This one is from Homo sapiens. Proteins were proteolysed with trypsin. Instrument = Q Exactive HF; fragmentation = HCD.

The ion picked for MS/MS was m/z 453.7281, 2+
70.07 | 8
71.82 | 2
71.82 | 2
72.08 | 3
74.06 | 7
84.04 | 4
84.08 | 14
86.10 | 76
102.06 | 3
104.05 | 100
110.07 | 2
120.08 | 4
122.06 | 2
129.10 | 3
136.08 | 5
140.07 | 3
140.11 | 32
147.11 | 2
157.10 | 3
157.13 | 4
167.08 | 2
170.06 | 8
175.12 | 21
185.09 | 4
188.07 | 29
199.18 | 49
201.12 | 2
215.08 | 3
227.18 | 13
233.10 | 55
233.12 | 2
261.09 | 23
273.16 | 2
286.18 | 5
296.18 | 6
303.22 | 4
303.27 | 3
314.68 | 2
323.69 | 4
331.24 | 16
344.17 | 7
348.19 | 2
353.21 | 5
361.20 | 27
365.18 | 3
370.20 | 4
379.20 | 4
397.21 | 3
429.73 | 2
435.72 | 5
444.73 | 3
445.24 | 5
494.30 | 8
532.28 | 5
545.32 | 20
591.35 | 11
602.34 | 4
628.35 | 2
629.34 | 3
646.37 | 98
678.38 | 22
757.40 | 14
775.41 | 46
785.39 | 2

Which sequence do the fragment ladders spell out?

The precursor, m/z 453.7281 with charge state 2+, has neutral mass 905.442 Da.

From a start of water plus a proton (19.018), the y ions read from the C-terminal end:
y1 175.12: +156.10 = R
y2 361.20: +186.08 = W
y4 545.32: +184.12 = a mass that would fit A + L/I
y5 646.37: +101.05 = T
y6 775.41: +129.04 = E
Remaining mass between the last y ion and MH+: 131.04 = M

The steps fix MET<184.12>WR, where a mass stands for residues that they leave open.

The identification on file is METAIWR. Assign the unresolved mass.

184.12 = AI (calculated 184.121)
Whole peptide: calculated 905.443 Da, measured 905.442.

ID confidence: near certain, 98%
Matched peaks: {"74.06": "immonium T", "84.04": "immonium E-H2O", "86.10": "immonium L/I", "102.06": "immonium E", "104.05": "immonium M", "175.12": "y1", "233.10": "a2", "261.09": "b2", "273.16": "y4 2+", "286.18": "internal TAI", "314.68": "y5-H2O 2+", "323.69": "y5 2+", "344.17": "y2-NH3", "361.20": "y2", "379.20": "y6-H2O 2+", "444.73": "prec-H2O 2+", "545.32": "y4", "628.35": "y5-H2O", "629.34": "y5-NH3", "646.37": "y5", "757.40": "y6-H2O", "775.41": "y6"}